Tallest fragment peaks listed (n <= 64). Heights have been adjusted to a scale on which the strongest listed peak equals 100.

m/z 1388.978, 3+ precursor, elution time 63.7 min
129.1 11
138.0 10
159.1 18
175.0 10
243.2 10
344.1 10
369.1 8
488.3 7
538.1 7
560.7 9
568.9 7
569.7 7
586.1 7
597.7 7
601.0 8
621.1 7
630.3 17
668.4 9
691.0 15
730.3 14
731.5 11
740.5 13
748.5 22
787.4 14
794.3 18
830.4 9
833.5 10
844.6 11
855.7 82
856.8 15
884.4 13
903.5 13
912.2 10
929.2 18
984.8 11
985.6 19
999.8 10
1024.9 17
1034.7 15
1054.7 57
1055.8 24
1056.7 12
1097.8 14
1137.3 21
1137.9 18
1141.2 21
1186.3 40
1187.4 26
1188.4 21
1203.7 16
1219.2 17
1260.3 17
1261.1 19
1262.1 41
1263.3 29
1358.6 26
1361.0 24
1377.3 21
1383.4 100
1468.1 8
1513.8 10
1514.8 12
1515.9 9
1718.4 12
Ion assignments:
ion	m/z
y(1)-H2O	129.1
immonium W	159.1
b(3)-H2O	369.1
b(4)	488.3
y(10)^2	569.7
y(6)	630.3
y(12)^2	691.0
b(6)	730.3
y(13)^2	748.5
b(7)	787.4
b(8)	884.4
y(17)^2	984.8
b(17)^2	999.8
y(18)^2	1034.7
y(10)	1137.3
y(20)^2	1141.2
b(21)-H2O^2	1203.7
y(33)^3	1260.3
b(26)^2	1514.8
y(30)^2	1718.4
Best match: EAWTNKGPSYEDLYTQ(+0.98)NVVINMDDQDDVHRPSLEGK (speculative) or EAWTNKGPSYEDLYTQN(+0.98)VVINMDDQDDVHRPSLEGK (speculative) or EAWTNKGPSYEDLYTQNVVINMDDQDDVHRPSLEGK at M+1 (speculative) or EAWTNKGPSYEDLYTQNVVIN(+0.98)MDDQDDVHRPSLEGK (speculative)

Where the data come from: Source organism: Mus musculus. The sample: strain: TX1072 female embryonic stem cell line or derived clone; material: embryonic stem cell nuclear extract; extract: anti-FLAG immunoprecipitation, on-bead digest. Enzymatic digestion was performed using trypsin. Fragmentation: HCD; instrument: Orbitrap Fusion. Fragments were measured at unit resolution, so match them within 0.5 m/z.